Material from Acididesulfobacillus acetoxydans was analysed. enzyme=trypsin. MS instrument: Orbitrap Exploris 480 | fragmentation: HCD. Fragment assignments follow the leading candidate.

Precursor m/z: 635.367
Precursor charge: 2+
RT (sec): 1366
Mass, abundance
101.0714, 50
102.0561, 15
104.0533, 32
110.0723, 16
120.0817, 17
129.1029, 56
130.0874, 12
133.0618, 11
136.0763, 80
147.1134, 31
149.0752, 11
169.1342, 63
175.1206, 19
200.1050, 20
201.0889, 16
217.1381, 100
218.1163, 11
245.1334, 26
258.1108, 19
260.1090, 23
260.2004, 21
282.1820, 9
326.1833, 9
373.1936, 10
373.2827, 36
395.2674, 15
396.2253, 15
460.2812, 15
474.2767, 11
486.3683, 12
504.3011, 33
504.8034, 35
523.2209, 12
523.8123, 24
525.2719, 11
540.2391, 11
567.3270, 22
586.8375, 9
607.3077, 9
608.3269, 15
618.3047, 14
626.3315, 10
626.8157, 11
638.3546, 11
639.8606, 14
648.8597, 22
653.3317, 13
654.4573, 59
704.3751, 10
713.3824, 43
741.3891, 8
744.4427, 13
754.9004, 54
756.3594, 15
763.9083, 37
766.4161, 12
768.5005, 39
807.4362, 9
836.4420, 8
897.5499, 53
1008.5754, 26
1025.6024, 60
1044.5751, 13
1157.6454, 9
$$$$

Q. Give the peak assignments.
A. y1+ (147.1134); y2+ (260.2004); y3+ (373.2827); y4+ (486.3683); y6+ (654.4573); y7+ (768.5005); y8+ (897.5499); y9+ (1025.6024); b2+ (245.1334); b3+ (373.1936); y1-H2O+ (129.1029); y1-NH3+ (130.0874); y9-NH3+ (1008.5754); y9-H2O++ (504.3011); a2+ (217.1381); PAI internal (282.1820); PAII internal (395.2674); NPAI internal (396.2253); imm. Q (101.0714); imm. E (102.0561); imm. M (104.0533); y9-H2O++ iso1 (504.8034)

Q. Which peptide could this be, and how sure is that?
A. IMQENPAIIIK
Probability: 99%